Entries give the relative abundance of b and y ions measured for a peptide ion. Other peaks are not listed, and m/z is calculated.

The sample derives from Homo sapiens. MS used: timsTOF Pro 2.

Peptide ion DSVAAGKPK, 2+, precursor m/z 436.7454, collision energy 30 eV
244.1656	64	y2
302.1347	40	b3
429.2820	21	y4
500.3191	45	y5
571.3562	100	y6
670.4246	75	y7

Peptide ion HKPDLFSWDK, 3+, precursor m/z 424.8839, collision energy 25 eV
262.1397	88	y2
266.1612	58	b2
448.2191	56	y3
478.2408	23	b4
535.2511	100	y4
682.3195	25	y5
795.4036	58	y6
825.4254	83	b7

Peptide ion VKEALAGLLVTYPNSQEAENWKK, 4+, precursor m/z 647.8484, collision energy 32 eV
575.3300	16	y4
665.8229	100	y11 2+
669.3930	29	b7
704.3726	6	y5
735.4218	29	b14 2+
747.3546	26	y12 2+
782.4771	34	b8
797.8784	21	y13 2+
895.5612	22	b9
1095.6772	51	b11
1119.5430	14	y9
1233.5858	6	y10
1330.6385	29	y11
1493.7019	6	y12

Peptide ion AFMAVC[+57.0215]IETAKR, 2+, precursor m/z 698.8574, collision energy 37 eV
350.1533	88	b3
374.2510	24	y3
421.1904	31	b4
475.2987	39	y4
520.2588	39	b5
604.3413	50	y5
717.4254	76	y6
877.4560	100	y7
976.5244	61	y8
1047.5615	89	y9
1178.6021	24	y10

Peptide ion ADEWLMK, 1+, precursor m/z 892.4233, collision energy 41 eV
316.1139	55	b3
391.2374	67	y3
502.1932	54	b4
577.3167	32	y4
615.2773	100	b5
706.3593	62	y5
746.3178	81	b6

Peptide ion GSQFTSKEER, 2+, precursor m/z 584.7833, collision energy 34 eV
304.1616	100	y2
433.2041	33	y3
561.2991	47	y4
648.3311	38	y5
749.3788	89	y6
896.4472	44	y7
1111.5378	33	y9

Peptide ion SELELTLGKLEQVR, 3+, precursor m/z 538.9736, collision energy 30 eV
217.0819	36	b2
274.1874	7	y2
330.1660	15	b3
386.7374	57	y6 2+
402.2459	35	y3
415.2481	34	y7 2+
459.2086	6	b4
471.7902	56	y8 2+
522.3140	100	y9 2+
531.2885	61	y4
578.8561	6	y10 2+
643.3774	39	y11 2+
644.3726	74	y5
699.9194	38	y12 2+
772.4676	7	y6
829.4890	77	y7
843.4458	7	b8
942.5731	38	y8
1043.6207	39	y9
1156.7048	22	y10

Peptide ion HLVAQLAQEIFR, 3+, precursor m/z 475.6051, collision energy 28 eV
251.1503	77	b2
322.1874	97	y2
350.2187	71	b3
421.2558	39	b4
435.2714	100	y3
549.3143	16	b5
564.3140	48	y4
662.3984	58	b6
692.3726	50	y5
763.4097	84	y6
876.4938	65	y7